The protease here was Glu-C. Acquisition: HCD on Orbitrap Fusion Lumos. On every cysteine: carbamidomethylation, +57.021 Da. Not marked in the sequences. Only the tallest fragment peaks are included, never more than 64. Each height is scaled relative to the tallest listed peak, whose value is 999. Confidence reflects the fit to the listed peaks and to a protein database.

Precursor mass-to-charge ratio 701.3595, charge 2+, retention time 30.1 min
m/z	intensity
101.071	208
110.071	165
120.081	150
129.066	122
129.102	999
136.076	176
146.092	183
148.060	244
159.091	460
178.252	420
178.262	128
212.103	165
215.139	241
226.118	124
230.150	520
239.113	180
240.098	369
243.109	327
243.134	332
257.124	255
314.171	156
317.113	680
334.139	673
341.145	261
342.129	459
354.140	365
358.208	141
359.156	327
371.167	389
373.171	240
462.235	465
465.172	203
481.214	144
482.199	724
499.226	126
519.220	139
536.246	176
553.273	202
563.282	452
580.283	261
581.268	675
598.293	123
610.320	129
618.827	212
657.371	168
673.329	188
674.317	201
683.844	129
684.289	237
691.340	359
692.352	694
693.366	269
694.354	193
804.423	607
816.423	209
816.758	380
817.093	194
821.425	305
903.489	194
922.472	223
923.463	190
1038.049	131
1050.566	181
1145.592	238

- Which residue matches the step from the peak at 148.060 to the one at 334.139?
  The two peaks differ by 186.079; this matches tryptophan (W), residue mass 186.079.

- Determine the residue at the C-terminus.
  E, that is, glutamate.

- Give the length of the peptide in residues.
  A total of 11 residues.

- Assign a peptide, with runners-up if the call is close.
  QQNQVLQTKWE [99%]

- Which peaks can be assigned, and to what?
  101.071 (a1), 148.060 (y1), 159.091 (W immonium), 230.150 (internal-TK), 239.113 (b2-H2O), 240.098 (b2-NH3), 243.109 (internal-QN), 257.124 (b2), 334.139 (y2), 354.140 (b3-NH3), 358.208 (internal-QTK), 371.167 (b3), 462.235 (y3), 481.214 (b4-H2O), 482.199 (b4-NH3), 499.226 (b4), 563.282 (y4), 580.283 (b5-H2O), 581.268 (b5-NH3), 598.293 (b5), 618.827 (b10-H2O++), 673.329 (y5-H2O), 674.317 (y5-NH3), 691.340 (y5), 692.352 (precursor-H2O++), 693.366 (b6-H2O), 694.354 (b6-NH3), 804.423 (y6), 821.425 (b7-H2O), 903.489 (y7), 922.472 (b8-H2O), 923.463 (b8-NH3), 1050.566 (b9-H2O), 1145.592 (y9)

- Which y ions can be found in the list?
  y1, y2, y3, y4, y5, y6, y7 and y9.

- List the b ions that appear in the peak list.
  b2, b3, b4 and b5.

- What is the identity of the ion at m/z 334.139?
  m/z 334.139 represents y2, namely the last 2 residues (WE), charge 1+.

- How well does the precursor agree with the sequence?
  Compared with the calculated m/z (701.3597), the error amounts to -0.3 ppm.